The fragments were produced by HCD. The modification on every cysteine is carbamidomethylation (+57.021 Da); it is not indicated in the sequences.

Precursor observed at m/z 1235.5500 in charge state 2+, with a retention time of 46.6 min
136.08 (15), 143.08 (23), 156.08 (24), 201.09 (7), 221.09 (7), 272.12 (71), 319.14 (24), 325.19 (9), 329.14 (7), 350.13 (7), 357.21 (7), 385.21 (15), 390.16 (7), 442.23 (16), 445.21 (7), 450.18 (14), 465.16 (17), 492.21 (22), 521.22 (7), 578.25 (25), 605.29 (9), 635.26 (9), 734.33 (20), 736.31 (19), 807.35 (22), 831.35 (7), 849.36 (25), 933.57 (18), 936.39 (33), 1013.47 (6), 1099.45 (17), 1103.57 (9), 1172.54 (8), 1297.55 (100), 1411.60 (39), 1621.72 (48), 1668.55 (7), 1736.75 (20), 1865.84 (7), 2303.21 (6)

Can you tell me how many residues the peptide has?
Residues: 22.

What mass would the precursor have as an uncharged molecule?
The expression (m/z − 1.00728) × 2 evaluates to 2469.085 Da.

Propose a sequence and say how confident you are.
* AAEIGYEDPINPTYEATNAMYH: 99%

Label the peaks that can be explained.
156.08 y1 | 319.14 y2 | 450.18 y3 | 521.22 y4 | 635.26 y5 | 736.31 y6 | 807.35 y7 | 936.39 y8 | 1099.45 y9 | 1297.55 y11 | 1411.60 y12 | 1621.72 y14 | 1736.75 y15 | 143.08 b2 | 272.12 b3 | 385.21 b4 | 442.23 b5 | 605.29 b6 | 734.33 b7 | 849.36 b8 | 831.35 b8-18 | 357.21 a4 | 201.09 internal-AE | 221.09 internal-GY | 325.19 internal-PIN | 350.13 internal-GYE | 465.16 internal-GYED | 136.08 imm Y

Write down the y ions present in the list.
y1, y2, y3, y4, y5, y6, y7, y8, y9, y11, y12, y14 and y15.

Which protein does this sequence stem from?
Proline dehydrogenase 1, mitochondrial (PRODH, O43272), residues 454 to 475.